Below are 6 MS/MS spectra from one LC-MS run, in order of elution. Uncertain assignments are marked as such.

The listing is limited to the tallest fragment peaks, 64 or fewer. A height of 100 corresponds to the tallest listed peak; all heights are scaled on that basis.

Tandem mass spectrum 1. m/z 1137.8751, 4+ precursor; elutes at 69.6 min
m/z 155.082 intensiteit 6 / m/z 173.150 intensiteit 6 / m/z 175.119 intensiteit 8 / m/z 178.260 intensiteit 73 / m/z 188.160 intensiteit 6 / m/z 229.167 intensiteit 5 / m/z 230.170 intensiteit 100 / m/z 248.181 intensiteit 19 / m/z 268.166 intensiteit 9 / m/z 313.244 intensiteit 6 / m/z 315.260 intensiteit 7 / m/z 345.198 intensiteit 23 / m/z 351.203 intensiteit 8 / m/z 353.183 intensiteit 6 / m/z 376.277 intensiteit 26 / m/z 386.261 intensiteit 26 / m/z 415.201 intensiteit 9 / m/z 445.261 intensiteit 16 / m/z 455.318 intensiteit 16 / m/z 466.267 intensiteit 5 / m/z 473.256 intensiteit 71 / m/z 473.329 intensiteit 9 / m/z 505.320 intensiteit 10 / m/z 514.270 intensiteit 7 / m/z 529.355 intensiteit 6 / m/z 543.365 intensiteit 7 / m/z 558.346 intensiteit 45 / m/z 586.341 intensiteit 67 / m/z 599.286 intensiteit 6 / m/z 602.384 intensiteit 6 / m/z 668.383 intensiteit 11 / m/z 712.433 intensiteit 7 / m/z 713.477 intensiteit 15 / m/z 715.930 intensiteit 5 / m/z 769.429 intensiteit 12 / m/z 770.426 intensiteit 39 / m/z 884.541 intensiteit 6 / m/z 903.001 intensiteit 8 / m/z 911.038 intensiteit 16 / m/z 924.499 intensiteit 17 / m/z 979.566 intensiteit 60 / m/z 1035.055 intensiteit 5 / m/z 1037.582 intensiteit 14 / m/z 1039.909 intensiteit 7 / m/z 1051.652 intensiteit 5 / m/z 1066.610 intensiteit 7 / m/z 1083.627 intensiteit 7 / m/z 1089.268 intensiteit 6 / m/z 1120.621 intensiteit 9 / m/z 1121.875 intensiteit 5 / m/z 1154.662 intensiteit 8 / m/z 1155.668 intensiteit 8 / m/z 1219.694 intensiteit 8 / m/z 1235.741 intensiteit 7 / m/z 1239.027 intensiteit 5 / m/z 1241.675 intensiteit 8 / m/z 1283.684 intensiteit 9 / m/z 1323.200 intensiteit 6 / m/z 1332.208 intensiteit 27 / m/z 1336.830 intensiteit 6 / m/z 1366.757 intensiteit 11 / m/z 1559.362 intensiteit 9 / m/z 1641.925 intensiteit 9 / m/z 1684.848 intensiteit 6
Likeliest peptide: (+229.16)-DQIPSPGLM(+15.99)VFPK(+229.16)PPSALEYTYSMSK(+229.16)PLTYEK(+229.16) selected as M+1 (confident, 98%)
Monoisotopic mass: 4546.4555 Da
Explained intensity: 70%
Labelled peaks:
mz,ion
155.082,internal-PG
230.170,tag ion
268.166,internal-PGL
345.198,b1
353.183,internal-PPSA
376.277,y1
415.201,internal-PGLM(+15.99)
445.261,a2
455.318,internal-PK(+229.16)
466.267,internal-PPSAL
473.256,b2
505.320,y2
514.270,internal-PGLM(+15.99)V
558.346,a3
586.341,b3
599.286,internal-PSPGLM(+15.99)
602.384,internal-FPK(+229.16)
668.383,y3
712.433,y8²⁺
769.429,y4
770.426,b5
903.001,y11²⁺
924.499,b7
979.566,y6
1035.055,y13²⁺
1037.582,b8
1039.909,y21³⁺
1120.621,b9-CH4SO
1219.694,b10-CH4SO
1283.684,b10
1323.200,y19-H2O²⁺
1332.208,y19²⁺
1336.830,y7
1366.757,b11-CH4SO
1559.362,y21²⁺
1641.925,y10

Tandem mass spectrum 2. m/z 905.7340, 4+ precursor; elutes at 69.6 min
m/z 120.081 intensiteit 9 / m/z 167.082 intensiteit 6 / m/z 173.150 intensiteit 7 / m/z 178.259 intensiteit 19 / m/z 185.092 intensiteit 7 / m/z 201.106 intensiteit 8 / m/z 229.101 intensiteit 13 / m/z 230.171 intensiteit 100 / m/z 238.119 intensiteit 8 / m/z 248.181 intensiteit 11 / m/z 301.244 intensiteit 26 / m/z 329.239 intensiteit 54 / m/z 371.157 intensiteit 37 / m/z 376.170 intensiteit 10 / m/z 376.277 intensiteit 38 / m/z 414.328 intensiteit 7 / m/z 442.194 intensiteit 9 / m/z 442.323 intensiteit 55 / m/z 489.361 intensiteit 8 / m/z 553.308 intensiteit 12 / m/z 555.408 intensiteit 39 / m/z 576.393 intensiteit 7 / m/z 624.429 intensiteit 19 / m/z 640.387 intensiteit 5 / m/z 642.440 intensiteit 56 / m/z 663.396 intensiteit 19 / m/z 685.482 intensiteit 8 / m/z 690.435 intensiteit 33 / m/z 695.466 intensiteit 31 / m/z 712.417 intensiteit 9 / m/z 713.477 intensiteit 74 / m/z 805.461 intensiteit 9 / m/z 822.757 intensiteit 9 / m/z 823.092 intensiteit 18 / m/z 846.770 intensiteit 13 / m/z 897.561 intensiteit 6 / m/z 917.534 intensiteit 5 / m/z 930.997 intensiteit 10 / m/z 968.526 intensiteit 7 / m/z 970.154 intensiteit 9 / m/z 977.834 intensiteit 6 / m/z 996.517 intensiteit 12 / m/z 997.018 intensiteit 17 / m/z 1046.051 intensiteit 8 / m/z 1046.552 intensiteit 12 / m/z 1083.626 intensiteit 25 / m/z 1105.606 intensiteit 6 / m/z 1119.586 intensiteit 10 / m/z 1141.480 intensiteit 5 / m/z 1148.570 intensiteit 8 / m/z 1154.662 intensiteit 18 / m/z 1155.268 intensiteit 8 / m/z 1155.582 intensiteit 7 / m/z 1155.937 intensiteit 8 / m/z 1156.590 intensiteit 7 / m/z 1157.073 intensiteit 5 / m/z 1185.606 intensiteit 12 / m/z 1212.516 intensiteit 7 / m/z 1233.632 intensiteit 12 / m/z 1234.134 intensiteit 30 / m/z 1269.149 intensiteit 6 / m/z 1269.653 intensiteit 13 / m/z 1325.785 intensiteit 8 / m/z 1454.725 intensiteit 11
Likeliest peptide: (+229.16)-VIISAPSADAPMFVMGVNQDK(+229.16)YDNSLK(+229.16), carrying a sodium ion in place of a proton (+21.982 Da) at an undetermined site (probable, 90%)
Labelled peaks:
mz,ion
120.081,F immonium
167.082,internal-PS-H2O
185.092,internal-PS
201.106,internal-PM-CO
229.101,internal-PM
230.171,tag ion
301.244,a1
329.239,b1
371.157,internal-PSAD
376.170,internal-PMF
376.277,y1
414.328,a2
442.194,internal-PSADA
442.323,b2
489.361,y2
555.408,b3
576.393,y3
624.429,b4-H2O
642.440,b4
663.396,y7²⁺
685.482,a5
690.435,y4
695.466,b5-H2O
713.477,b5
805.461,y5
822.757,y17³⁺
823.092,y17³⁺ iso1
897.561,b7
930.997,y12²⁺
968.526,y6
996.517,y13²⁺
997.018,y13²⁺ iso1
1046.051,y14²⁺
1046.552,y14²⁺ iso1
1083.626,b9
1119.586,y15²⁺
1154.662,b10
1233.632,y17²⁺
1234.134,y17²⁺ iso1
1269.149,y18²⁺
1269.653,y18²⁺ iso1
1325.785,y7

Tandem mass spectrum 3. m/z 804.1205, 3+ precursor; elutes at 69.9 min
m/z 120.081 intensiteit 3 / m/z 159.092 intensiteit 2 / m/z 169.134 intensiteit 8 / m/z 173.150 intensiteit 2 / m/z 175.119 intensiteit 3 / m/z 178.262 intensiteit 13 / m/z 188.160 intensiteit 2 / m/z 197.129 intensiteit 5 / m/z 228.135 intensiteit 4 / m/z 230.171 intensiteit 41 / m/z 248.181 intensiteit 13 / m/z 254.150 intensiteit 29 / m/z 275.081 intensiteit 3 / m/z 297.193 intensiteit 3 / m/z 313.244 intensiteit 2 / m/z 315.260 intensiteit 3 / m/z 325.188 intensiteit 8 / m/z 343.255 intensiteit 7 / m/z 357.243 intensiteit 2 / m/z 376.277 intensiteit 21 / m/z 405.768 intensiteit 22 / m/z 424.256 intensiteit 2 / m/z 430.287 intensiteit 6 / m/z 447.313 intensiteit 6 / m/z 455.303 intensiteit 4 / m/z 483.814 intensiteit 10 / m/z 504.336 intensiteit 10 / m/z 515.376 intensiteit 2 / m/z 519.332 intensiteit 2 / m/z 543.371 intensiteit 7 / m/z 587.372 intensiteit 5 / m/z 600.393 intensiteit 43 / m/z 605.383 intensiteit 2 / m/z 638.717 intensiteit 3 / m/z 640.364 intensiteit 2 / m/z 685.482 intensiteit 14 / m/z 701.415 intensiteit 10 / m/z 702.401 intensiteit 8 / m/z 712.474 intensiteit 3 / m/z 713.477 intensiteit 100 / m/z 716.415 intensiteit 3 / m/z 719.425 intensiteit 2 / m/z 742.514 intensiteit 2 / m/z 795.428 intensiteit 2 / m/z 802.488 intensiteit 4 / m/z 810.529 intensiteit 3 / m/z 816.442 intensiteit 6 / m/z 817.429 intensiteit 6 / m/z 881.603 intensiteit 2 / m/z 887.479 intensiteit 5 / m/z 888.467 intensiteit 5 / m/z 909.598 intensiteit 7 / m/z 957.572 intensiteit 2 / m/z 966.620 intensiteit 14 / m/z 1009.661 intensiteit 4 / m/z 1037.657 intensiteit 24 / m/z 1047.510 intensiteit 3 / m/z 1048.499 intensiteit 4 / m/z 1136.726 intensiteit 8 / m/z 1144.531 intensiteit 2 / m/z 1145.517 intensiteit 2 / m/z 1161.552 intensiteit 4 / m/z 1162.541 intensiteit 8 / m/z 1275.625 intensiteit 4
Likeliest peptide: no peptide assigned

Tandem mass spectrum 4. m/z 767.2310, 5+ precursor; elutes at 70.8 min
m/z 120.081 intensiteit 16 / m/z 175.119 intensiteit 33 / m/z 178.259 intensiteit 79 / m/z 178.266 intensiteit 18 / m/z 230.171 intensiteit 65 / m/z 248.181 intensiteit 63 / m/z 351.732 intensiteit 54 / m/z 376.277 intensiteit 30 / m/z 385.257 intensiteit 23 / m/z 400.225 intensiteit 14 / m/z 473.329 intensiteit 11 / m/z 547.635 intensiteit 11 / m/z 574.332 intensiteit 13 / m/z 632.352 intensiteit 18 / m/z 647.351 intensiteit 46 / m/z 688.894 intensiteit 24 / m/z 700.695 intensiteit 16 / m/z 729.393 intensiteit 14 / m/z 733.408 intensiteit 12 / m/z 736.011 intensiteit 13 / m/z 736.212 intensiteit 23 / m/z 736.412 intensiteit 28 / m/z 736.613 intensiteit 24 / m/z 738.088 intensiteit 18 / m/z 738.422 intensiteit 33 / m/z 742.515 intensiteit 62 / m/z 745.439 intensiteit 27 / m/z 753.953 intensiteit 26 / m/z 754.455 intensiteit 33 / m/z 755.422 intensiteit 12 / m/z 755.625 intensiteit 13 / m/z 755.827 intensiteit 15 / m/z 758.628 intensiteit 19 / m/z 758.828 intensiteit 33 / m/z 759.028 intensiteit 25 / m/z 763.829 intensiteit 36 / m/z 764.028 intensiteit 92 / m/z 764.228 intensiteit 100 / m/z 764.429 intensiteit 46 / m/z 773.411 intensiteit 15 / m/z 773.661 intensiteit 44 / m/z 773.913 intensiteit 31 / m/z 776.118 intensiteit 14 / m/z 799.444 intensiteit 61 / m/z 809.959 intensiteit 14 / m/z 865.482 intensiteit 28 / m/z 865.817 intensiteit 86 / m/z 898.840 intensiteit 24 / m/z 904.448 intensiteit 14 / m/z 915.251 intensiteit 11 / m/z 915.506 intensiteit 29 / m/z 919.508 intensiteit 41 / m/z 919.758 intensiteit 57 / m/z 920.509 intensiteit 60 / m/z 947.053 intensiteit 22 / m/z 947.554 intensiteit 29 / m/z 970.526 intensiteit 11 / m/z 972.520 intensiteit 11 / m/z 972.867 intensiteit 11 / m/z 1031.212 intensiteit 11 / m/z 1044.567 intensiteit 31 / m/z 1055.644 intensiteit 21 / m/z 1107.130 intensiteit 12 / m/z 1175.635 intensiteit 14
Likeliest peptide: (+229.16)-K(+229.16)DGSASGTTLLEALDC(+57.02)ILPPTRPTDK(+229.16)PLR with a sodium ion in place of a proton (+21.982 Da) (unlocalised) (possible, 40%)
Labelled peaks:
mz,ion
175.119,y1
230.171,tag ion
351.732,b2²⁺
385.257,y3
632.352,b9²⁺
688.894,b10²⁺
742.515,y4
745.439,b11²⁺
753.953,y11²⁺
754.455,y11²⁺ iso1
763.829,precursor-NH3⁵⁺
764.028,precursor-NH3⁵⁺ iso1
764.228,precursor-NH3⁵⁺ iso2
764.429,precursor-NH3⁵⁺ iso3
947.053,y14²⁺
947.554,y14²⁺ iso1
970.526,b15²⁺
1044.567,b7-NH3
1055.644,y7

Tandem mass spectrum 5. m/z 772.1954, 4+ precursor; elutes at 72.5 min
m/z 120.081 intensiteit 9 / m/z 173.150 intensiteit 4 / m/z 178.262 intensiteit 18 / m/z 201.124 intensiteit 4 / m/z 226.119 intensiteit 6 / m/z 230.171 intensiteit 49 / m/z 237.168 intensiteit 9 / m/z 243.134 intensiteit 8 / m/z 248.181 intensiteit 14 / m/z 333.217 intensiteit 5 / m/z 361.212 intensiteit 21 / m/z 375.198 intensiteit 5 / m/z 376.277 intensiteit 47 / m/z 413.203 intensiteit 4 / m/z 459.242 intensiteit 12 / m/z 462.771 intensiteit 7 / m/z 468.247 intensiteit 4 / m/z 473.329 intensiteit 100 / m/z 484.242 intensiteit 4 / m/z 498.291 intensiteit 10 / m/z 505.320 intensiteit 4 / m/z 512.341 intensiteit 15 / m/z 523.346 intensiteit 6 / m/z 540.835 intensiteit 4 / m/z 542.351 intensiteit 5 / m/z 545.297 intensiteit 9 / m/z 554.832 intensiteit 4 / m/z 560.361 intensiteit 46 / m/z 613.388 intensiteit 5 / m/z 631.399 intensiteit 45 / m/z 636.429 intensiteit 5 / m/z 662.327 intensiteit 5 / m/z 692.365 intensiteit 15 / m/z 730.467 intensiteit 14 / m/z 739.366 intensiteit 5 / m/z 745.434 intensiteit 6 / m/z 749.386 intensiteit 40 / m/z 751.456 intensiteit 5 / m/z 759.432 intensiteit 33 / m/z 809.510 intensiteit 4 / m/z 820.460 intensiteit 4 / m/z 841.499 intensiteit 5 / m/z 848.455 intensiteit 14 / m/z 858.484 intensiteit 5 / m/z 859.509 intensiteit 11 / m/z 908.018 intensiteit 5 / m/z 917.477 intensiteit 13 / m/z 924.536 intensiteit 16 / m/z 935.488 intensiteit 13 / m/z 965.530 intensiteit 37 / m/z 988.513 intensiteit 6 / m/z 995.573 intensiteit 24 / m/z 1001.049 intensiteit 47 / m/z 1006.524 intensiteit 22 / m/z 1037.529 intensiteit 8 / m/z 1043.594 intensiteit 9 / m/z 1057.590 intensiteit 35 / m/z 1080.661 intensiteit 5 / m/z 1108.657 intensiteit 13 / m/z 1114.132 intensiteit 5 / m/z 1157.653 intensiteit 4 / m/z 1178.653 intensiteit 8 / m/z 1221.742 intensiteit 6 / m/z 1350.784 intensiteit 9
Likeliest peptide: (+229.16)-MPSFGVSAPGK(+229.16)PTVDALLEVASPK(+229.16) (likely, 75%)
Labelled peaks:
mz,ion
120.081,F immonium
201.124,internal-TV
226.119,internal-APG
230.171,tag ion
237.168,y2²⁺
243.134,internal-LE
333.217,a1
361.212,b1
376.277,y1
413.203,internal-PTVD
473.329,y2
484.242,internal-PTVDA
512.341,internal-PGK(+229.16)
542.351,y3-H2O
545.297,b3
560.361,y3
613.388,y4-H2O
631.399,y4
692.365,b4
730.467,y5
749.386,b5
759.432,b11²⁺
809.510,internal-PGK(+229.16)PTV
820.460,a6
841.499,y6-H2O
848.455,b6
858.484,b13²⁺
859.509,y6
908.018,b14²⁺
917.477,b7-H2O
935.488,b7
965.530,b15²⁺
988.513,b8-H2O
1001.049,b16²⁺
1006.524,b8
1057.590,b17²⁺
1114.132,b18²⁺
1178.653,b19²⁺

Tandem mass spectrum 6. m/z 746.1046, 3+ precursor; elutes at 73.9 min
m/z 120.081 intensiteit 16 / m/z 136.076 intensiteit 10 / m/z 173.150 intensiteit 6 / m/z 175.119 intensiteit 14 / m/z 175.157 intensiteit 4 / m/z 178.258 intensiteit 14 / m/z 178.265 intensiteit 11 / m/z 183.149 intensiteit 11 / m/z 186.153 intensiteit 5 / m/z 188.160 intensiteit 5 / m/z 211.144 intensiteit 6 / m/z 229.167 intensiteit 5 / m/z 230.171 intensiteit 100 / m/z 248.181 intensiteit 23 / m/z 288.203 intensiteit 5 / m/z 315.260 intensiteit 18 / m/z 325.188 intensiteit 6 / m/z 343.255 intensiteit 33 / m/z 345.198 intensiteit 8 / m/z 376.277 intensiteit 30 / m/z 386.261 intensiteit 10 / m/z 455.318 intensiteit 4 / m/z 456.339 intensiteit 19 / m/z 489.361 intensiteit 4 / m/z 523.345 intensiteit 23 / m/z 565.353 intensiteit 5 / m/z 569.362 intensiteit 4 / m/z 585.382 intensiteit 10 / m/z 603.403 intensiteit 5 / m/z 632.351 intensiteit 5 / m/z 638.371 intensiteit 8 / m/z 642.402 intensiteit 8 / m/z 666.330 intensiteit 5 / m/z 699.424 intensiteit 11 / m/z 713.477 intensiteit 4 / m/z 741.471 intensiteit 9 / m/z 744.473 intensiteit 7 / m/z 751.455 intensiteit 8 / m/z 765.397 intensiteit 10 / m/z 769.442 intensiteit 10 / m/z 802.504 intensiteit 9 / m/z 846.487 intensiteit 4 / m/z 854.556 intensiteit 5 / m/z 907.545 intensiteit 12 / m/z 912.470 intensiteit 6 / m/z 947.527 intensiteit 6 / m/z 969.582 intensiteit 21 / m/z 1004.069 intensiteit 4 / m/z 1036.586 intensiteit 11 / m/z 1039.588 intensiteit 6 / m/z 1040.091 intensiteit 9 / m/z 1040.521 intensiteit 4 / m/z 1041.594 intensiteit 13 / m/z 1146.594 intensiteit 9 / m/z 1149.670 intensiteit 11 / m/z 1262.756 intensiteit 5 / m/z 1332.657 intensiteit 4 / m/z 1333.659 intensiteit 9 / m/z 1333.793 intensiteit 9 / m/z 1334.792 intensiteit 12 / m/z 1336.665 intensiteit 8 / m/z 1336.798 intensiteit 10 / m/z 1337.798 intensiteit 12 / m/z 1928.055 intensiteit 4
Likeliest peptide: (+229.16)-LLQDFFN(-17.03)GK(+229.16)ELNK(+229.16) (unlikely, 25%); else (+229.16)-ILQDFFN(-17.03)GK(+229.16)ELNK(+229.16) (unlikely, 25%); else (+229.16)-LLQDFFNGK(+229.16)ELN(-17.03)K(+229.16) (unlikely, 5%)
Labelled peaks (top candidate):
mz,ion
120.081,F immonium
230.171,tag ion
315.260,a1
343.255,b1
376.277,y1
456.339,b2
565.353,y6-NH3²⁺
603.403,y3
699.424,b4
769.442,y9²⁺
846.487,b5
947.527,y12²⁺

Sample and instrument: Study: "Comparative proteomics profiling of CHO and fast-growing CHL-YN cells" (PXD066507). Sample species: Cricetulus griseus. Sample conditions: tmt channels: CHO-K1-IgG cells, CHL-YN-IgG cells, lung tissue (triplicates); fraction: 24. Proteins were proteolysed with trypsin. The fragmentation method was HCD, and the measurements were made on Orbitrap Fusion Lumos.